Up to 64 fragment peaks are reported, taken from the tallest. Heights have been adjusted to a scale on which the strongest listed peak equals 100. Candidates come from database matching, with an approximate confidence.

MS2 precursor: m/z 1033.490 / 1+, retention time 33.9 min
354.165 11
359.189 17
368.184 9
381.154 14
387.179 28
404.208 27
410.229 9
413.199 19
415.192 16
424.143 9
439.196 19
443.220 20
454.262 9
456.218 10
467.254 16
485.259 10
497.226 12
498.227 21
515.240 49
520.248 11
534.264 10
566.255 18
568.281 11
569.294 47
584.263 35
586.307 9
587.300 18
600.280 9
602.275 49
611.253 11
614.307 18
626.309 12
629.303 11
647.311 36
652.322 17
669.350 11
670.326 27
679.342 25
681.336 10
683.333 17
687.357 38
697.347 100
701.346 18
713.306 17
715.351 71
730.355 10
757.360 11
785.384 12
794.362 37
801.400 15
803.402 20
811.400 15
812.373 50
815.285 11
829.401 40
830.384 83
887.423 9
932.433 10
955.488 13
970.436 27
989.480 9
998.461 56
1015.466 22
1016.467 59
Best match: TEGVQSLNW [0.99]
Explained intensity: 49% | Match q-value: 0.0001 | Residues the ladder does not order: G3-V4
Peak annotations: a4 359.189; b4 387.179; int. QSLN 443.220; b5-H2O 497.226; b5-NH3 498.227; b5 515.240; b6-H2O 584.263; b6 602.275; y5-H2O 629.303; y5 647.311; a7 687.357; b7-H2O 697.347; b7 715.351; y7-H2O 785.384; a8 801.400; y7 803.402; b8-H2O 811.400; b8-NH3 812.373; b8 829.401; y8 932.433; parent-H2O 1015.466; parent-NH3 1016.467

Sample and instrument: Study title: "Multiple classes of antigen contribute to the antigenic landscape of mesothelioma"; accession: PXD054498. The sample was prepared from Homo sapiens. Experimental condition: material: pleural effusion cells; clinical group: epithelioid malignant pleural mesothelioma; extract: HLA class I peptides (W6/32 immunoprecipitation). The peptides were measured without protease digestion. Acquisition was done on Bruker Daltonics timsTOF series.